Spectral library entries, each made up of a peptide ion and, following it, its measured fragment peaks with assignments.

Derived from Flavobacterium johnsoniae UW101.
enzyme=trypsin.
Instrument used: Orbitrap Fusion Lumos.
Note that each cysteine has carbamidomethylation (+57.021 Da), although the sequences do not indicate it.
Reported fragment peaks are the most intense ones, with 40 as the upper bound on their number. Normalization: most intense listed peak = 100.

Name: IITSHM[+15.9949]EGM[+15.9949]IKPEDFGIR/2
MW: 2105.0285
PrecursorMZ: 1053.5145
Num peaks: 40
175.118 14 y(1)
199.179 12 a(2)
227.174 9 b(2)
308.133 7 int(TSH-H2O)
326.144 7 int(TSH)
492.290 90 y(4)
524.317 18 a(5)
534.301 10 b(5)-H2O
552.311 13 b(5)
607.316 12 y(5)
635.347 8 b(6)-CH4SO
699.345 7 b(6)
782.394 14
814.394 12
821.411 9 b(8)-CH4SO
826.413 7
831.393 7
833.410 100 y(7)
857.907 9
876.436 13
904.446 12
908.432 13
961.504 40 y(8)
989.517 47
1017.529 10
1021.515 26 prec-CH4SO²⁺
1074.587 20 y(9)
1081.530 9 b(10)-CH4SO
1145.627 8
1157.625 14 y(10)-CH4SO
1209.620 9 b(11)-CH4SO
1214.645 40 y(11)-CH4SO
1278.641 7 y(11)
1326.675 7
1343.684 37 y(12)-CH4SO
1407.683 7 y(12)
1426.720 40
1486.738 8
1490.719 15 y(13)-CH4SO
1563.769 7
Confidence in the match: confident

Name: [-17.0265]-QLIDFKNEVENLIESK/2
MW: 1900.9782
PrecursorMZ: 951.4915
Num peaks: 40
216.133 16 y(2)-H2O
226.081 11 int(NE-H2O)
228.133 14 int(NL)
229.117 68 int(ID)
234.144 100 y(2)
244.092 26 int(NE)
276.170 24 int(FK)
310.211 23 a(3)
338.206 46 b(3)
343.159 27 int(NEV)
345.175 90 y(3)-H2O
357.175 23 int(ENL)
363.186 44 y(3)
407.227 28
425.237 16 a(4)
453.233 85 b(4)
456.242 14 int(VENL)
472.202 13 int(NEVE)
476.270 43 y(4)
586.242 11
589.354 14 y(5)
600.300 28 b(5)
699.327 21
703.394 21 y(6)
824.426 14 b(7)-H2O
825.417 17 b(7)-NH3
827.423 14
832.436 22 y(7)
842.436 11 b(7)
931.504 18 y(8)
971.478 32 b(8)
1060.552 17 y(9)
1070.547 15 b(9)
1071.533 12
1157.570 12 y(10)-NH3
1174.587 46 y(10)
1199.584 13 b(10)
1296.608 14 b(11)-NH3
1302.683 15 y(11)
1313.629 26 b(11)
Confidence in the match: confident